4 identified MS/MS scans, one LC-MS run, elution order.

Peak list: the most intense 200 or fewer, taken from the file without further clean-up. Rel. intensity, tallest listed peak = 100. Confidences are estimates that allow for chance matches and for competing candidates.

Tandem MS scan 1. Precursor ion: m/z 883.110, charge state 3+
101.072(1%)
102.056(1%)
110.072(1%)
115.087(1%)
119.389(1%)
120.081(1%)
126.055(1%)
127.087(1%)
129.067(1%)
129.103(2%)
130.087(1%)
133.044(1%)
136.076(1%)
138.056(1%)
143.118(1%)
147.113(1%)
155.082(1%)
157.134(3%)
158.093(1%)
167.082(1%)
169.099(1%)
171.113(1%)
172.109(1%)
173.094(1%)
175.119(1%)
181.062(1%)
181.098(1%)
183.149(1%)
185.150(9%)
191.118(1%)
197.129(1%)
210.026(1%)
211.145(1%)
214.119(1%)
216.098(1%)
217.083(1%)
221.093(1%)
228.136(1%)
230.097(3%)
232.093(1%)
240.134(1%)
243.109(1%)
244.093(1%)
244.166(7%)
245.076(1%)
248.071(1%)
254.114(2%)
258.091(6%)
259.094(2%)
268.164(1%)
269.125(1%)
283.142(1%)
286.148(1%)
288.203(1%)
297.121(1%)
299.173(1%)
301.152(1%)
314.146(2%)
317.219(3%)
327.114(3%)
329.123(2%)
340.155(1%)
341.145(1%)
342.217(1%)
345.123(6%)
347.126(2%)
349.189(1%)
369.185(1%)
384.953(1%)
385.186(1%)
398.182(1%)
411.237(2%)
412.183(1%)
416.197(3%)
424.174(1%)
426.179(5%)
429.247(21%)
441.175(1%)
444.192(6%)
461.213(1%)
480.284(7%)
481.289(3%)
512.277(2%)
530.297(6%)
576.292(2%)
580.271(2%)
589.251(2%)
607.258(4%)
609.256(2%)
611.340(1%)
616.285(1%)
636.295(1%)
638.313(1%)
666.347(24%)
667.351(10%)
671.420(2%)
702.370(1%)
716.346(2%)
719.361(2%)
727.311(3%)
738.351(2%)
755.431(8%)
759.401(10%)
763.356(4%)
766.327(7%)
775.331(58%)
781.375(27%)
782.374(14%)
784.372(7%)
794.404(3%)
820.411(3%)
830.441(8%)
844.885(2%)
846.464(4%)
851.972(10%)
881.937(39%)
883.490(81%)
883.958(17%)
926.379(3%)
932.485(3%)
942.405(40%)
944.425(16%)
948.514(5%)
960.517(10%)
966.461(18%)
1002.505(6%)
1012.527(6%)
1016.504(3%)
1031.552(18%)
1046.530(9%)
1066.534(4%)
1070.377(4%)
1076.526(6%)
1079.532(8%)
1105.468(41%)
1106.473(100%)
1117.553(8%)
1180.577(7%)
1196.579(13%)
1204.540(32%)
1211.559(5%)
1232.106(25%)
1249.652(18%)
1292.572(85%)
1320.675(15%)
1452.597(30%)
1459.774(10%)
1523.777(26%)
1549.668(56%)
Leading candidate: AIAGGGAFASRPFPTETADAGTATPGAGK (0.90)
Explained peaks:
147.11  y1 +K
429.25  y5
530.30  y6 +T
759.40  y9 +GTA
830.44  y10 +A
1016.50  y12 +AD
1117.55  y13 +T
1196.58  y26++
1232.11  y27++ +A
129.10  y1-H2O
130.09  y1-NH3
1066.53  y22-H2O++
157.13  a2
102.06  imm. E
120.08  imm. F

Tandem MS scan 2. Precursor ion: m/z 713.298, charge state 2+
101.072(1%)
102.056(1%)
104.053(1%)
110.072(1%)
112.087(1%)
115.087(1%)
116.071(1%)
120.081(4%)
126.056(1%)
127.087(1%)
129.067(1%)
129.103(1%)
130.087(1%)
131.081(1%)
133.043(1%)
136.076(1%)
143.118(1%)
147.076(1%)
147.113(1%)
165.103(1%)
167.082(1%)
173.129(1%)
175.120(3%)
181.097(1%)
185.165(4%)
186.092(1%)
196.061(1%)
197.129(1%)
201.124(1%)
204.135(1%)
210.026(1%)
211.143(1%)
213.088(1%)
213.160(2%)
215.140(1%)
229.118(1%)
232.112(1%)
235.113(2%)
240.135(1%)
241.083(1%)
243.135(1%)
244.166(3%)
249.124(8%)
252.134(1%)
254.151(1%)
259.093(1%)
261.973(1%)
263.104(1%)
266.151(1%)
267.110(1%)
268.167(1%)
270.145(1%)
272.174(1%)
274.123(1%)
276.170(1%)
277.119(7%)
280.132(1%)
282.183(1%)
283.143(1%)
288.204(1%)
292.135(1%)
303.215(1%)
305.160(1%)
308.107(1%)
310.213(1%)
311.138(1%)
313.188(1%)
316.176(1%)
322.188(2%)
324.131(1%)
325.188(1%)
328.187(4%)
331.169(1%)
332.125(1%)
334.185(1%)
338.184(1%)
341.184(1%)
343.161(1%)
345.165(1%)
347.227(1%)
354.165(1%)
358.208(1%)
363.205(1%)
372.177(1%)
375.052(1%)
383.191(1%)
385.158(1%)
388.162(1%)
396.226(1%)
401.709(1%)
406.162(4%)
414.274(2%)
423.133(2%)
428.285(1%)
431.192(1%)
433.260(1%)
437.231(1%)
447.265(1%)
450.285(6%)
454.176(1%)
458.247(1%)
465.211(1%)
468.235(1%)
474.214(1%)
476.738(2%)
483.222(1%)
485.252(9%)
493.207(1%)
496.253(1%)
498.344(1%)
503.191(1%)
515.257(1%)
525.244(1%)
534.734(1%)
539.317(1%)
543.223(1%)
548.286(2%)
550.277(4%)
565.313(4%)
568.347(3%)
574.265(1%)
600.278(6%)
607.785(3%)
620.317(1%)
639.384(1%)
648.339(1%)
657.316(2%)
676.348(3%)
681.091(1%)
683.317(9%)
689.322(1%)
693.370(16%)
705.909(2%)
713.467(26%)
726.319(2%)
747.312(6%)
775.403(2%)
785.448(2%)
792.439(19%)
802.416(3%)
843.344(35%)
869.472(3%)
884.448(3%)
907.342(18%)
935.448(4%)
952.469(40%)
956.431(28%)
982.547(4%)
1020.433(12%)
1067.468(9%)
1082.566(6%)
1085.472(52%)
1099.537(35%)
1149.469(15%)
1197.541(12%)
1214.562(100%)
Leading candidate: FEELC[+57.0215]M[+15.9949]DYFR (0.99)
Explained peaks:
175.12  y1 +R
322.19  y2 +F
485.25  y3 +Y
600.28  y4 +D
747.31  y5 +M[+15.9949]
907.34  y6 +C[+57.0215]
454.18  y6++
1020.43  y7 +L
1149.47  y8 +E
277.12  b2 +FE
406.16  b3 +E
305.16  y2-NH3
683.32  y5-CH4SO
843.34  y6-CH4SO
956.43  y7-CH4SO
1085.47  y8-CH4SO
249.12  a2
102.06  imm. E
104.05  imm. M
112.09  imm. R-NH3
120.08  imm. F
133.04  imm. C(cam)
136.08  imm. Y
Probably co-isolated: LVDFC[+57.0215]VQDFKR, charge 2, m/z 713.86; its peaks: b2 213.16, y2 303.22, b3 328.19, y3 450.29, y4 565.31, y5 693.37, y6 792.44, y7 952.47, y8 1099.54, y9 1214.56

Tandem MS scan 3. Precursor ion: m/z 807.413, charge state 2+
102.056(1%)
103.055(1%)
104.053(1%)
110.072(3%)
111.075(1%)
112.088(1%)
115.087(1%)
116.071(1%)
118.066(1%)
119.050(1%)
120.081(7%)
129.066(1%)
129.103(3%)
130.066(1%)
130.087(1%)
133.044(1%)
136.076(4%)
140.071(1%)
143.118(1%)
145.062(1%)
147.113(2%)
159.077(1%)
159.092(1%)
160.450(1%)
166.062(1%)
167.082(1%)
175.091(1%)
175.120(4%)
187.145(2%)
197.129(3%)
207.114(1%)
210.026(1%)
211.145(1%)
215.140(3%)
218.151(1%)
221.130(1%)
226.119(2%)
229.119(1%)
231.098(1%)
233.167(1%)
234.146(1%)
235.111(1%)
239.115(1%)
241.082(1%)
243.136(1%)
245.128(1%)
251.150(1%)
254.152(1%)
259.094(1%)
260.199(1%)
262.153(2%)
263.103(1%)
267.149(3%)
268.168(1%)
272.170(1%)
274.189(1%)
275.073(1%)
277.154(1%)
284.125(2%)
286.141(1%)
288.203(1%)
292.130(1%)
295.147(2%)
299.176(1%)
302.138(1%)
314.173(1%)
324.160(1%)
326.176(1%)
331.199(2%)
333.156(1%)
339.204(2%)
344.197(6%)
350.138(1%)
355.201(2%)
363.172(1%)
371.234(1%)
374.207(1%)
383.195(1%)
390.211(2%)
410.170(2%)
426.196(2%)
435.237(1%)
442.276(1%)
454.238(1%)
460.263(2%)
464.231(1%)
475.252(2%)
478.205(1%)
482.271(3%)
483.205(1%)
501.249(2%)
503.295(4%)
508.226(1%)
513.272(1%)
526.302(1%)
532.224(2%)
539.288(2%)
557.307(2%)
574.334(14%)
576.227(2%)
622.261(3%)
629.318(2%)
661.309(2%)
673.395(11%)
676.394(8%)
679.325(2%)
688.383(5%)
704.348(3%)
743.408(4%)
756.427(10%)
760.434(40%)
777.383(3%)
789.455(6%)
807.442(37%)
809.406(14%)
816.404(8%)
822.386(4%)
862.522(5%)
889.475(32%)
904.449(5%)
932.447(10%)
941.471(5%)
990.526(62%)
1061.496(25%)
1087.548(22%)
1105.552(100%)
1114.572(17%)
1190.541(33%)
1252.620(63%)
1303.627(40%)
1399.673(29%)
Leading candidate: LTFFDTESVALQSR (0.99)
Explained peaks:
175.12  y1 +R
262.15  y2 +S
390.21  y3 +Q
503.30  y4 +L
574.33  y5 +A
673.40  y6 +V
760.43  y7 +S
889.48  y8 +E
990.53  y9 +T
1105.55  y10 +D
1252.62  y11 +F
215.14  b2 +LT
245.13  y2-NH3
557.31  y5-NH3
743.41  y7-NH3
1087.55  y10-H2O
197.13  b2-H2O
344.20  b3-H2O
187.15  a2
231.10  int(TE)
263.10  int(FD)
267.15  int(FF-CO)
295.15  int(FF)
410.17  int(FFD)
102.06  imm. E
112.09  imm. R-NH3
120.08  imm. F

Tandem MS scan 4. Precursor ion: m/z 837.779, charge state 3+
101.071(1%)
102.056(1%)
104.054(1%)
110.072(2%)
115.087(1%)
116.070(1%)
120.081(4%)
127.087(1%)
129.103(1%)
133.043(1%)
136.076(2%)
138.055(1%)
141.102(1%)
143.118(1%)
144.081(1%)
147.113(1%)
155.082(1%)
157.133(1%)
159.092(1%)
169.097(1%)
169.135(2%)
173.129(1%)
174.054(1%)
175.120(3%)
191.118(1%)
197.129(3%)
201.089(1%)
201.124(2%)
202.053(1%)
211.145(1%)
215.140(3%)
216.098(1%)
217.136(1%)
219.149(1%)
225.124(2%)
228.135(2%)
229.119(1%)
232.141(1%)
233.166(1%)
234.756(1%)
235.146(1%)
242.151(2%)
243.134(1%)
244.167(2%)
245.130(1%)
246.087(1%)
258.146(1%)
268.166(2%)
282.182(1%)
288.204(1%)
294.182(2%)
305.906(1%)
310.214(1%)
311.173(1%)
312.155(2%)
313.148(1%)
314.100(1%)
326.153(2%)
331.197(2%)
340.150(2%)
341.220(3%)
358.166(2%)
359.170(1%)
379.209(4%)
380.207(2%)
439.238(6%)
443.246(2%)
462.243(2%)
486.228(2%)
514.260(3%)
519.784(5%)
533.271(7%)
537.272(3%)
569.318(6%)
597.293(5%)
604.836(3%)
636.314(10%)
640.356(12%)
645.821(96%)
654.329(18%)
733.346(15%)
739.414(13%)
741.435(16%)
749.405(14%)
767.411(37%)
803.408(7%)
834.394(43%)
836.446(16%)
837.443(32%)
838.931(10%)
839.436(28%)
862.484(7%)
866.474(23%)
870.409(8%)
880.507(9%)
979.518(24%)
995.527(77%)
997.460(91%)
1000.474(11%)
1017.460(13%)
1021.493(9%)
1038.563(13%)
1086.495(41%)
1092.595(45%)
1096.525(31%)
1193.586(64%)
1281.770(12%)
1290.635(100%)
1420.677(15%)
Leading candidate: ILPPMLSQLVEPPVYTTEQAER (0.90)
Explained peaks:
175.12  y1 +R
733.35  y6
834.39  y7 +T
997.46  y8 +Y
1096.53  y9 +V
1193.59  y10 +P
597.29  y10++
1290.64  y11 +P
645.82  y11++
880.51  b8
358.17  y3-NH3
486.23  y4-NH3
862.48  b8-H2O
169.14  int(PV-CO)
173.13  int(LS-CO)
197.13  int(PV)
201.09  int(AE)
201.12  int(LS)
211.15  int(LP)
216.10  int(SQ)
229.12  int(VE)
242.15  int(QL)
294.18  int(PPV)
326.15  int(PPM)
341.22  int(QLV)
439.24  int(LPPM)
654.33  int(PPMLSQ)
101.07  imm. Q
102.06  imm. E
104.05  imm. M
136.08  imm. Y
359.17  y3-NH3 13C

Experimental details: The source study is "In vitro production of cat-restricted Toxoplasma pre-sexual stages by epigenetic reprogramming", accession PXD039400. Species listed for the study: Homo sapiens and Toxoplasma gondii RH. The study tests whether the transcription factors AP2XII-1 and AP2XI-2 repress merozoite genes in Toxoplasma tachyzoites. Human fibroblasts were infected with an RH strain in which both factors carry auxin-inducible degrons. The cells were treated with indole-3-acetic acid for 24, 32 or 48 h or mock-treated, and whole-proteome changes were measured in three biological replicates per condition. Sample details: strain: RH AP2XII-1 mAID / AP2XI-2 mAID; material: infected human foreskin fibroblast cells; genotype: AP2XII-1 and AP2XI-2 conditional double knockdown (auxin-inducible degron); treatment: indole-3-acetic acid (AP2 depletion); time: 48 h; medium: DMEM with 10% fetal bovine serum. The protease here was trypsin. These spectra were measured on Q Exactive HF.